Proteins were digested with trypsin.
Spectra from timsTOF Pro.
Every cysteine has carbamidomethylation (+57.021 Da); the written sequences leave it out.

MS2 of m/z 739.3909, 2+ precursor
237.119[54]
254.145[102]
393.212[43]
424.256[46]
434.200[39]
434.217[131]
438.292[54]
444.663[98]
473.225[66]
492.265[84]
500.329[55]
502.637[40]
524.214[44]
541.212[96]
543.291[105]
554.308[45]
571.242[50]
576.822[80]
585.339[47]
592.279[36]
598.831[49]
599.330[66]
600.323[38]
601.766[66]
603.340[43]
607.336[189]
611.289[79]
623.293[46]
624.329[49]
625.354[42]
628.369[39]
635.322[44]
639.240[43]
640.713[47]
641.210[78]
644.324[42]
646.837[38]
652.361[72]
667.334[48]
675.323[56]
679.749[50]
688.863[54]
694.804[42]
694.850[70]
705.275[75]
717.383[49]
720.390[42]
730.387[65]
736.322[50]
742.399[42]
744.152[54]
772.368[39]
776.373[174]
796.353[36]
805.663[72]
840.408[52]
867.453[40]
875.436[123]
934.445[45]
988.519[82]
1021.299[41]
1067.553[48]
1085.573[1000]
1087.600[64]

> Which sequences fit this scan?
1. TYKPLVNDISEAK, 0.99

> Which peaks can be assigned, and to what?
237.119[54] a2
254.145[102] unassigned
393.212[43] b3
424.256[46] unassigned
434.200[39] unassigned
434.217[131] y4
438.292[54] unassigned
444.663[98] unassigned
473.225[66] b4-NH3
492.265[84] unassigned
500.329[55] unassigned
502.637[40] unassigned
524.214[44] unassigned
541.212[96] unassigned
543.291[105] y10++
554.308[45] unassigned
571.242[50] unassigned
576.822[80] unassigned
585.339[47] b5-H2O
592.279[36] unassigned
598.831[49] y11-NH3++
599.330[66] y11-NH3++ M+1
600.323[38] unassigned
601.766[66] unassigned
603.340[43] b5
607.336[189] y11++
611.289[79] unassigned
623.293[46] unassigned
624.329[49] unassigned
625.354[42] unassigned
628.369[39] unassigned
635.322[44] unassigned
639.240[43] unassigned
640.713[47] unassigned
641.210[78] unassigned
644.324[42] y6-H2O
646.837[38] unassigned
652.361[72] int PLVNDI
667.334[48] unassigned
675.323[56] unassigned
679.749[50] unassigned
688.863[54] y12++
694.804[42] unassigned
694.850[70] unassigned
705.275[75] unassigned
717.383[49] unassigned
720.390[42] unassigned
730.387[65] parent-H2O++
736.322[50] unassigned
742.399[42] unassigned
744.152[54] unassigned
772.368[39] unassigned
776.373[174] y7
796.353[36] unassigned
805.663[72] unassigned
840.408[52] unassigned
867.453[40] unassigned
875.436[123] y8
934.445[45] unassigned
988.519[82] y9
1021.299[41] unassigned
1067.553[48] y10-H2O
1085.573[1000] y10
1087.600[64] unassigned

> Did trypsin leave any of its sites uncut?
None present.

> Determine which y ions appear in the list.
y4, y7, y8, y9, y10, y11 and y12.